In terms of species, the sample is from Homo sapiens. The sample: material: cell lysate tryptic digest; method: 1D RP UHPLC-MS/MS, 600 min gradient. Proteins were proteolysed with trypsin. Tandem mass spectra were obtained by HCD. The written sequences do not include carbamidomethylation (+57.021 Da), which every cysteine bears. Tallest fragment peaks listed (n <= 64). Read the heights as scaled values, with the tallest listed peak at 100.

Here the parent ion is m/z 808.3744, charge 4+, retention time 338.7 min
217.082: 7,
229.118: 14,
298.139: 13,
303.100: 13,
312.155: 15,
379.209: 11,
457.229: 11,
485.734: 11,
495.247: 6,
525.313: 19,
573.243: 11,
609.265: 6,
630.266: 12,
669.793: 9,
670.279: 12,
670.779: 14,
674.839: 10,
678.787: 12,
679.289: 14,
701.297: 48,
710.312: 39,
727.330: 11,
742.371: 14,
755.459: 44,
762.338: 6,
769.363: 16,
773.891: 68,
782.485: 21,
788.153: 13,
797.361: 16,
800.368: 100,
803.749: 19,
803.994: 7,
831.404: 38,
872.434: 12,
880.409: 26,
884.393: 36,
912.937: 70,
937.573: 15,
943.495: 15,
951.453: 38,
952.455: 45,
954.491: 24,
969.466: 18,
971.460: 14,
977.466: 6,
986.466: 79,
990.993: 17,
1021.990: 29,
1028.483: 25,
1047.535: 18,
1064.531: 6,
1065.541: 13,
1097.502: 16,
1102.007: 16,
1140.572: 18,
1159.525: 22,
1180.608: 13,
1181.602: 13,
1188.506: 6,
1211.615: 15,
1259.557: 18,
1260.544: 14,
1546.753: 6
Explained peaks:
- b7, 800.368
- y17^2, 986.466
- y16^2, 912.937
- y14^2, 773.891
- b6, 701.297
- y15^2, 831.404
- y18^2, 1021.990
- b9, 1028.483
- y9, 954.491
- y20^2, 1159.525
- y4, 525.313
- b11, 1259.557
- y10, 1140.572
- y19^2, 1102.007
- y11, 1211.615
- int. LD, 229.118
- b5, 630.266
- int. HQL, 379.209
- b4, 573.243
- b8^2, 457.229
- y12^2, 674.839
- b10, 1188.506
- y17-H2O^2, 977.466
- y14, 1546.753
Proposed peptide: [Carbamyl]-YQHTGAVLDCAFYDPTHAWSGGLDHQLK
Est. probability: 99%
Mods: carbamylation on the N-terminus | Elemental formula: C144H204N40O44S | Cleavages seen: 16 of 27 | Protein's organism: Homo sapiens | Measured neutral mass: 3229.468 Da | Stretches of unproven order: Y1-T4, P15-T16, S20-D24, H25-K28